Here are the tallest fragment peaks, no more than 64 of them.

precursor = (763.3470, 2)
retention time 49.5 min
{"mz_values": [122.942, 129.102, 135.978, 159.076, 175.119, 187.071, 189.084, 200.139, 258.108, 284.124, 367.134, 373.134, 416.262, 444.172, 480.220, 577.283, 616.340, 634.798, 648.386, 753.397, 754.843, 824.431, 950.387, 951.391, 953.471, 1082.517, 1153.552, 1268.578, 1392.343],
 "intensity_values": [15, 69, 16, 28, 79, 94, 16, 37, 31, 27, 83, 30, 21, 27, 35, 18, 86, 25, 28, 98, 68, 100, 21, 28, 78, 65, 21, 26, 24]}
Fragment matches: y1 (175.12), y4 (416.26), y6 (616.34), y7 (753.40), y8 (824.43), y9 (953.47), y10 (1082.52), y11 (1153.55), y11 2+ (577.28), y12 (1268.58), y12 2+ (634.80), b2 (187.07), b3 (258.11), b4 (373.13), b5 (444.17), a2 (159.08), parent-NH3 2+ (754.84)
Likeliest peptide: DAADAEEAHAEGLAR 0.99
Modifications: none
Chemical formula: C61H96N20O26
Calculated monoisotopic mass: 1524.6805 Da
Precursor error: -0.7 ppm
Bonds covered: 10 of 14
Measured neutral mass: 1524.679 Da
Residues whose order the peaks leave open: D1-A2, A10-E11, G12-A14

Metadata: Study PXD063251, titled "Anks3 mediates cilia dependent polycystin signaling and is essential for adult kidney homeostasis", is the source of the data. Sampled organism(s): Mus musculus. Digestion enzyme: trypsin. The instrument used was Q Exactive Plus.